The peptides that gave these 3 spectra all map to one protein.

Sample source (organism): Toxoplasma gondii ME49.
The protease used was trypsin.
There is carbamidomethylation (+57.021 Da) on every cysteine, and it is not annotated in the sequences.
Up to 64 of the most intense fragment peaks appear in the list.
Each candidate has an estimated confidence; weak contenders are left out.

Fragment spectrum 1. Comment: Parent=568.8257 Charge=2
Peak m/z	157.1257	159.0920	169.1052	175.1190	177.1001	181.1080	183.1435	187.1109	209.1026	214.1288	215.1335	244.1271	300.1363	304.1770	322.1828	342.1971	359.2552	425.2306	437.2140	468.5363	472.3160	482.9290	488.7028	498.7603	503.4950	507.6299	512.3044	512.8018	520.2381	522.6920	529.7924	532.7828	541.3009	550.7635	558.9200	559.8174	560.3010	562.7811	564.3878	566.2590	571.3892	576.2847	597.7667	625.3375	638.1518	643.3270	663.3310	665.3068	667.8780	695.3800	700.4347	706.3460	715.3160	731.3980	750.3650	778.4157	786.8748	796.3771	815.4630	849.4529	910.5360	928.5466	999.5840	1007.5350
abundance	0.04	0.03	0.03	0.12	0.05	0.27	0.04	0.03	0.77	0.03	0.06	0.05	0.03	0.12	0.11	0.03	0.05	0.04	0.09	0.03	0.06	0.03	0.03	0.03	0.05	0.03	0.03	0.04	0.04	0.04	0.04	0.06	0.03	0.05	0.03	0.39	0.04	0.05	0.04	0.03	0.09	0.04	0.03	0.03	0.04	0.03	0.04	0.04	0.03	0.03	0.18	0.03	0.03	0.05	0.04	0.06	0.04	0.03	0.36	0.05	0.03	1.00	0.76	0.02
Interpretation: HALDEVLALR [99%]
Ions assigned: {"175.1190": "y1", "181.1080": "a2", "209.1026": "b2", "304.1770": "b3-H2O", "322.1828": "b3", "425.2306": "b8²⁺", "437.2140": "b4", "472.3160": "y4", "559.8174": "precursor-H2O²⁺", "560.3010": "precursor-NH3²⁺", "566.2590": "b5", "571.3892": "y5", "700.4347": "y6", "778.4157": "b7", "815.4630": "y7", "849.4529": "b8", "910.5360": "y8-H2O", "928.5466": "y8", "999.5840": "y9"}

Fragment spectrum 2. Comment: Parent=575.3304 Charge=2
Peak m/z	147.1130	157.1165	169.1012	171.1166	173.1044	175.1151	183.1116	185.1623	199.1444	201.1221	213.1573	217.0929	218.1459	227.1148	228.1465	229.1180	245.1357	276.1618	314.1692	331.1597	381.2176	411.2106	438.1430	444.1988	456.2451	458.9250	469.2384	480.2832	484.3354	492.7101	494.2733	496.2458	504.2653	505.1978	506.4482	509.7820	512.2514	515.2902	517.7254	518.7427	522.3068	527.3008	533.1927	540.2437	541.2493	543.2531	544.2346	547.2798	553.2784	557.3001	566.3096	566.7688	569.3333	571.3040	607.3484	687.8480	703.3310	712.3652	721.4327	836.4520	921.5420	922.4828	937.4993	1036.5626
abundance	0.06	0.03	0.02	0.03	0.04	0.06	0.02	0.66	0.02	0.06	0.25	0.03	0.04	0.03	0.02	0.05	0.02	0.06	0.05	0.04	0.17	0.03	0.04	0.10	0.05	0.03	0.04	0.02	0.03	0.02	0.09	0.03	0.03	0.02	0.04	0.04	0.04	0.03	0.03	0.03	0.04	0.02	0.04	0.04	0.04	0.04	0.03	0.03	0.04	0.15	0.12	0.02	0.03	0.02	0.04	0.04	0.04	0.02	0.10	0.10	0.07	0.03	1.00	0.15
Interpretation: IVTDNLIYAK [99%]
Ions assigned: {"147.1130": "y1", "185.1623": "a2", "201.1221": "y2-NH3", "213.1573": "b2", "218.1459": "y2", "381.2176": "y3", "456.2451": "int DNLI", "509.7820": "y9-H2O²⁺", "721.4327": "y6", "836.4520": "y7", "937.4993": "y8", "1036.5626": "y9"}

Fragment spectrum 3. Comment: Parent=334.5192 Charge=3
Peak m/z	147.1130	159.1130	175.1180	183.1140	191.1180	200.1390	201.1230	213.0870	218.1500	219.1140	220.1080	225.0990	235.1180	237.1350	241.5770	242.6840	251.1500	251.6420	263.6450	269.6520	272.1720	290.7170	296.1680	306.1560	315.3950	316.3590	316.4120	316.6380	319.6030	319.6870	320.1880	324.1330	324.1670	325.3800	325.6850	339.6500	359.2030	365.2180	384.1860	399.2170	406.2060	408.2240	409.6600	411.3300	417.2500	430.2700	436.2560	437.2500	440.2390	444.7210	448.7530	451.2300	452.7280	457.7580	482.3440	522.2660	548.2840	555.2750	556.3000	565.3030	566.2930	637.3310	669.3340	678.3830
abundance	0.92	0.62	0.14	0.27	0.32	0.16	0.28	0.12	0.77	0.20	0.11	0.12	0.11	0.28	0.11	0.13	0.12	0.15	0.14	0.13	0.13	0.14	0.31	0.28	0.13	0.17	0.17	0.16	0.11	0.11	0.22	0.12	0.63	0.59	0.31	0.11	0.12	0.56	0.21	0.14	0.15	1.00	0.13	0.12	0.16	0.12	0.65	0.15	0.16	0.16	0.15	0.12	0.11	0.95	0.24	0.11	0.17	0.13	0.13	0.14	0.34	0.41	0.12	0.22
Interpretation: SVHLEAFAK [99%]
Ions assigned: {"147.1130": "y1", "159.1130": "a2", "183.1140": "y3²⁺", "191.1180": "int AF-CO", "200.1390": "y2-H2O", "201.1230": "y2-NH3", "218.1500": "y2", "219.1140": "int AF", "237.1350": "int VH", "251.1500": "int HL", "306.1560": "b3-H2O", "324.1670": "b3", "365.2180": "y3", "399.2170": "y7-H2O²⁺", "408.2240": "y7²⁺", "436.2560": "y4", "437.2500": "b4", "448.7530": "y8-H2O²⁺", "451.2300": "int HLEA", "457.7580": "y8²⁺", "548.2840": "b5-H2O", "565.3030": "y5", "566.2930": "b5", "637.3310": "b6", "678.3830": "y6"}

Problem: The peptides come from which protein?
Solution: Nucleolar protein 5, putative (TGME49_205510, S8F8S4).

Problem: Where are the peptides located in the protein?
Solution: SVHLEAFAK (43-51), HALDEVLALR (57-66), IVTDNLIYAK (201-210).

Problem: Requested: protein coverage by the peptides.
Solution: They cover 6% of the protein, 29 of its 490 residues.